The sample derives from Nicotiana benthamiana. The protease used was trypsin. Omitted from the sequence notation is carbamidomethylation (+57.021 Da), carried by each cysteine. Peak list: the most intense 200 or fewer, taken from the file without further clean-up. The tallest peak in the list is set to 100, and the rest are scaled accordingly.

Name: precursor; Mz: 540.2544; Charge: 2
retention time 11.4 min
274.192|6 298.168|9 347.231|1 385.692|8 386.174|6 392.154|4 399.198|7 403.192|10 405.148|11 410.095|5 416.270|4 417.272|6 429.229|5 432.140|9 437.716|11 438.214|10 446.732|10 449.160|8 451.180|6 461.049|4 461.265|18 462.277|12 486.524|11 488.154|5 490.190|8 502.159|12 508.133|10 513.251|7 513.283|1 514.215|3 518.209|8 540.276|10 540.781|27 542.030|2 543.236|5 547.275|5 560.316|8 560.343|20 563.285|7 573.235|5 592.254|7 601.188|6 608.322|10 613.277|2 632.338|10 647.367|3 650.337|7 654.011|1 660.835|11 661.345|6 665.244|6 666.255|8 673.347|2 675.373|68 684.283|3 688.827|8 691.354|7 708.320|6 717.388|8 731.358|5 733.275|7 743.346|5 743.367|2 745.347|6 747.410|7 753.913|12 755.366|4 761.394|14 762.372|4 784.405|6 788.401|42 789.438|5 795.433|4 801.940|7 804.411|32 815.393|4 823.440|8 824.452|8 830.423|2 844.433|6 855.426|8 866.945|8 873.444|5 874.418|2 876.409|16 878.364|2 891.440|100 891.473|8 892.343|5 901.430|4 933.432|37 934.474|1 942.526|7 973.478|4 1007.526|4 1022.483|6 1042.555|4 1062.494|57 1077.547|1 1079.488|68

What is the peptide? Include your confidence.
GMSEDVSINK
Probability: 0.99

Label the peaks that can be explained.
461.27 y4, 560.34 y5, 675.37 y6, 804.41 y7, 891.44 y8, 1022.48 y9, 405.15 b4, 873.44 y8-H2O, 874.42 y8-NH3, 437.72 y8-NH3++, 502.16 b5-H2O, 438.21 y8-NH3++ M+1
Probable second peptide in the scan: FGDESEQLR (2+, m/z 540.75): 632.34 y5, 665.24 b6, 876.41 y7, 933.43 y8